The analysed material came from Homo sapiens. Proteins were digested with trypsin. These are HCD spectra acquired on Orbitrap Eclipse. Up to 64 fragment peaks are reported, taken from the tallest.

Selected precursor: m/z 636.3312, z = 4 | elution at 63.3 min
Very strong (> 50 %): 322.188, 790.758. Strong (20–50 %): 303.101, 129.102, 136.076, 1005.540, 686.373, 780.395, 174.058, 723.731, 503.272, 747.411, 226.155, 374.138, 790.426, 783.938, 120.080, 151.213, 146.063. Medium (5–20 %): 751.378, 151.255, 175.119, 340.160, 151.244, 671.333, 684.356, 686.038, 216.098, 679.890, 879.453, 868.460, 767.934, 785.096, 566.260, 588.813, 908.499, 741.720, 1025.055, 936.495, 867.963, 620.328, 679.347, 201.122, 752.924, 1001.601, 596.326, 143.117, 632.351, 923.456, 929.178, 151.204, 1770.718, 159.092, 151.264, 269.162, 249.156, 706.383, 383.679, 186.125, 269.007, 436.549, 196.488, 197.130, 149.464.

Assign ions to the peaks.
y1 +R = 175.119, y2 +F = 322.188, y4 +ED = 566.260, y5 +L = 679.347, y6 +T = 780.395, y7 +K = 908.499, y8 +P = 1005.540, y8++ = 503.272, y10++ +AY = 620.328, y12++ +FD = 751.378, y14++ +KQ = 879.453, y17+++ +GKL = 686.038, y18+++ +L = 723.731, y19+++ +A = 747.411, y20+++ +E = 790.426, b1 +[+42.0106]-M = 174.058, b2 +E = 303.101, b3 +A = 374.138, a1 = 146.063, GK internal = 186.125, PK internal = 226.155, PKTLED internal = 684.356, immonium F = 120.080, immonium Y = 136.076, y17+++ 13C = 686.373, y20+++ 13C = 790.758

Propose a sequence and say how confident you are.
#1 [+42.0106]-MEALGKLKQFDAYPKTLEDFR	0.99

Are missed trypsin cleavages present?
Missed sites: 3, after K6, K8 and K15.